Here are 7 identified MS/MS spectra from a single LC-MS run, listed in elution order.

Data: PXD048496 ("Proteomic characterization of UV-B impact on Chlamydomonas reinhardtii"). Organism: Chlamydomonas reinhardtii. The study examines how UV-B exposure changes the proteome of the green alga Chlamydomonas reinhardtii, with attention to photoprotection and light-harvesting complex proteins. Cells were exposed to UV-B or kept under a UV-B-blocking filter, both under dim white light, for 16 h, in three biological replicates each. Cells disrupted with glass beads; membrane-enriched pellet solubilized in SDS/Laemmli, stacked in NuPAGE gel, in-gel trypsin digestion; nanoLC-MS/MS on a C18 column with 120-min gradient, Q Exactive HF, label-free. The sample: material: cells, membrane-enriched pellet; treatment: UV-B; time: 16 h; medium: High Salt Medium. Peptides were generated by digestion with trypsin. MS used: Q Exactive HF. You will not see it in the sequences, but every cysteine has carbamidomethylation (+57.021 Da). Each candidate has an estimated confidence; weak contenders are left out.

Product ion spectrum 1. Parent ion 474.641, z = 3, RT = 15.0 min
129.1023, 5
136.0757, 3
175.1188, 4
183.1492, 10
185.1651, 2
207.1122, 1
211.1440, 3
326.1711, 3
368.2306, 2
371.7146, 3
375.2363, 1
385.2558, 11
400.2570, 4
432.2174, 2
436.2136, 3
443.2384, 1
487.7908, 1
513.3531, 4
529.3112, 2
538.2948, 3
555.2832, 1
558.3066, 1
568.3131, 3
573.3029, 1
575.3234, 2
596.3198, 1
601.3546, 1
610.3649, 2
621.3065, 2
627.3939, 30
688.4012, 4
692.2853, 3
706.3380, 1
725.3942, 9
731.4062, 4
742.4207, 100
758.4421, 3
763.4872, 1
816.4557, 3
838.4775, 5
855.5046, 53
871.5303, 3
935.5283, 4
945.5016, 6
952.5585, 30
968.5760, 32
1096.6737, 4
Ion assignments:
400.2570  y4
758.4421  y7 +ETK
871.5303  y8 +L
968.5760  y9 +P
1096.6737  y10 +K
129.1023  y1-H2O
185.1651  a2
First choice: VLLKPLETKPGVK [0.90]

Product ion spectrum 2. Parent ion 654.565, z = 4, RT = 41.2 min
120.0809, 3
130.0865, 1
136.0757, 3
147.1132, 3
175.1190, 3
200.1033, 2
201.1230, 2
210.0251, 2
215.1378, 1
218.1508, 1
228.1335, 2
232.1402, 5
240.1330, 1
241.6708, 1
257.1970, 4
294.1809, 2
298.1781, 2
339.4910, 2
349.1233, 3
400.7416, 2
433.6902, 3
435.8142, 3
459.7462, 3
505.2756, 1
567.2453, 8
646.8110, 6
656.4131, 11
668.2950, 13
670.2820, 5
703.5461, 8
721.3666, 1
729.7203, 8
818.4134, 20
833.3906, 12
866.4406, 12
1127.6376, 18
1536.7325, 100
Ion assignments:
175.1190  y1 +R
232.1402  y2 +G
567.2453  y5 +GYD
668.2950  y6 +T
866.4406  y8 +VV
1536.7325  y15
818.4134  y16²⁺ +V
646.8110  b12²⁺
833.3906  b7-H2O
215.1378  a2
201.1230  VT internal
120.0809  Imm-F
136.0757  Imm-Y
First choice: ELKDM[Oxidation]FAEVGGVDRADVVTGYDGR [0.90]

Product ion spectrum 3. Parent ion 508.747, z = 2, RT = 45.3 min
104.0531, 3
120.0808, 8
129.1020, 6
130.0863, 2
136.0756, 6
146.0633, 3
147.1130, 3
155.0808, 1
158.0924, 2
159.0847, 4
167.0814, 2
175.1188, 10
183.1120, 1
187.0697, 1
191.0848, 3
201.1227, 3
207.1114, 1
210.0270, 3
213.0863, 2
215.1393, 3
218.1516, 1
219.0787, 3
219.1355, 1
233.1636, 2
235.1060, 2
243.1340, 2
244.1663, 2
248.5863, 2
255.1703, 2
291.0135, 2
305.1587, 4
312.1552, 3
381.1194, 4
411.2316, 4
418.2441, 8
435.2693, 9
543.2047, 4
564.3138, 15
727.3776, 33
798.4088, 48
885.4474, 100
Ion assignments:
175.1188  y1 +R
435.2693  y3 +LF
564.3138  y4 +E
727.3776  y5 +Y
798.4088  y6 +A
885.4474  y7 +S
219.0787  b2 +MS
158.0924  y1-NH3
305.1587  y2-NH3
418.2441  y3-NH3
191.0848  a2
207.1114  AY-CO internal
215.1393  EL-CO internal
235.1060  AY internal
243.1340  EL internal
104.0531  Imm-M
120.0808  Imm-F
136.0756  Imm-Y
First choice: MSAYELFR [0.99]

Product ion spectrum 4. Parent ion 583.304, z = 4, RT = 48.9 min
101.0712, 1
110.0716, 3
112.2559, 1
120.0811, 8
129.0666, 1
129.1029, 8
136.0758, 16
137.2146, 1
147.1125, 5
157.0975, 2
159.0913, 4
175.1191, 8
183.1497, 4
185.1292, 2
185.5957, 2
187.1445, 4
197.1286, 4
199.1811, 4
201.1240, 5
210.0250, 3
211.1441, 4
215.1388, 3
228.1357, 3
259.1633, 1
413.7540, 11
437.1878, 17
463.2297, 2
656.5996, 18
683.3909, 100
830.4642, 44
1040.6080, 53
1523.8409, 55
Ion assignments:
147.1125  y1 +K
683.3909  y5
830.4642  y6 +F
1040.6080  y8 +PL
157.0975  b2 +GV
129.1029  a2
183.1497  PL-CO internal
211.1441  PL internal
101.0712  Imm-Q
120.0811  Imm-F
136.0758  Imm-Y
159.0913  Imm-W
First choice: GVNKDVAYADQEPLFPWRPK [0.90]

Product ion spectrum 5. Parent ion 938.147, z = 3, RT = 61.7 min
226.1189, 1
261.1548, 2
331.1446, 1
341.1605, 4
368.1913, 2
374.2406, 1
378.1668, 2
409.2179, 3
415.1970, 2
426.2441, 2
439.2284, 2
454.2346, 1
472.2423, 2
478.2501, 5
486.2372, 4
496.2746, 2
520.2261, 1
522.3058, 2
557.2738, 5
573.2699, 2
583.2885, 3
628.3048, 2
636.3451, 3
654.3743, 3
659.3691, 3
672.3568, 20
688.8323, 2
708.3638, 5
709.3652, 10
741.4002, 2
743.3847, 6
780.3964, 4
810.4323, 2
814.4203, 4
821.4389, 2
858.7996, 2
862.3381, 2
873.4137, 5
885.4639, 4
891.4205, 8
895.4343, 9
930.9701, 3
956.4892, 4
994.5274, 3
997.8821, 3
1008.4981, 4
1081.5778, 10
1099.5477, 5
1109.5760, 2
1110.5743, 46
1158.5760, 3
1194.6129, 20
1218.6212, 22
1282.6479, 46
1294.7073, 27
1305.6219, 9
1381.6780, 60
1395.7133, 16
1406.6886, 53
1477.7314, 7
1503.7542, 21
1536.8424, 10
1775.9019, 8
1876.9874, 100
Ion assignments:
672.3568  y6
743.3847  y7 +A
814.4203  y8 +A
885.4639  y9 +A
956.4892  y10 +A
1110.5743  y12 +PG
1282.6479  y29²⁺
891.4205  b10
1158.5760  b13 +PVA
1305.6219  b14 +M[Oxidation]
573.2699  b6-H2O
873.4137  b10-H2O
226.1189  APG internal
368.1913  PGAAA internal
415.1970  PVAM[Oxidation] internal
439.2284  PGAAAA internal
486.2372  PVAM[Oxidation]A internal
557.2738  PVAM[Oxidation]AA internal
First choice: TFGVDASAAAPVAM[Oxidation]AAIAAPGAAAAPAVEEK [0.90]

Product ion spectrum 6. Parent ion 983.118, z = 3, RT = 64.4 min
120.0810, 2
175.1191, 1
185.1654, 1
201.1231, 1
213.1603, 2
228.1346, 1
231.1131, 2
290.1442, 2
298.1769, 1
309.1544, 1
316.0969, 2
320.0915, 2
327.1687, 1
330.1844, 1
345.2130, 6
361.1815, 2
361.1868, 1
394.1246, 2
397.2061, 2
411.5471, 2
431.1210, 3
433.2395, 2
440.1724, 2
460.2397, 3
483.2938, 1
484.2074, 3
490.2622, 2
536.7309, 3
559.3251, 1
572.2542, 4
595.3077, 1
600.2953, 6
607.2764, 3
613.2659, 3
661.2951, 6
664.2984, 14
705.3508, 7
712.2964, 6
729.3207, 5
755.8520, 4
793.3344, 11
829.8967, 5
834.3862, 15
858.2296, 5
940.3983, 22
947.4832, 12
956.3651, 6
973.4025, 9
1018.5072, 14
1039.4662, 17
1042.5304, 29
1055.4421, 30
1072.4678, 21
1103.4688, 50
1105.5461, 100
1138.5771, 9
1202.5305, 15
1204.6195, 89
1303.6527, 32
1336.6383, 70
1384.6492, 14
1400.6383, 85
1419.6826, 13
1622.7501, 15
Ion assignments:
345.2130  y3 +PTK
460.2397  y4 +D
607.2764  y5 +M[Oxidation]
664.2984  y6 +G
793.3344  y7 +E
940.3983  y8 +F
1103.4688  y9 +Y
1202.5305  y10 +V
1400.6383  y12 +PT
973.4025  b11
1072.4678  b12 +V
600.2953  y6-CH4SO
1039.4662  y9-CH4SO
1336.6383  y12-CH4SO
755.8520  y13-H2O²⁺
484.2074  b7-H2O
613.2659  b8-H2O
956.3651  b11-NH3
1055.4421  b12-NH3
298.1769  PTV internal
309.1544  QPT-H2O internal
320.0915  GM[Oxidation]D internal
327.1687  QPT internal
361.1868  NVF internal
120.0810  Imm-F
First choice: GGAGTSAENNNVFTVQPTVYFEGM[Oxidation]DPTK [0.90]

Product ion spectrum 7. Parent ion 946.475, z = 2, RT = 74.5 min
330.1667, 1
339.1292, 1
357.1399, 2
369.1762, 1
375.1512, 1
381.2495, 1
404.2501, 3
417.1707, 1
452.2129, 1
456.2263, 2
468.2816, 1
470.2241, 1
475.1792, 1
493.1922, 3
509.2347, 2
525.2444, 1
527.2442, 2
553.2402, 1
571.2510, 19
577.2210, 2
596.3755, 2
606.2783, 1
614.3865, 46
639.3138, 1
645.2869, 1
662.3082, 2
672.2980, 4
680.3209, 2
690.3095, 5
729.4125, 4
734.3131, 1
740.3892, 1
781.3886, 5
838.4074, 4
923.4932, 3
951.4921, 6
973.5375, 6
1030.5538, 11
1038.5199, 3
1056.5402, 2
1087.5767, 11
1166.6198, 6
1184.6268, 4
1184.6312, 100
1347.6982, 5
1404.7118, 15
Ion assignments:
404.2501  y4
614.3865  y6 +PL
729.4125  y7 +D
973.5375  y9 +PF
1030.5538  y10 +G
1087.5767  y11 +G
1184.6312  y12 +P
1347.6982  y13 +Y
1404.7118  y14 +G
375.1512  b4
596.3755  y6-H2O
1166.6198  y12-H2O
357.1399  b4-H2O
470.2241  b5-H2O
527.2442  b6-H2O
690.3095  b7-H2O
330.1667  SEL internal
381.2495  PLGL internal
456.2263  PGGPF internal
468.2816  PLGLS internal
571.2510  PGGPFD internal
First choice: GTSELGYPGGPFDPLGLSK [0.99]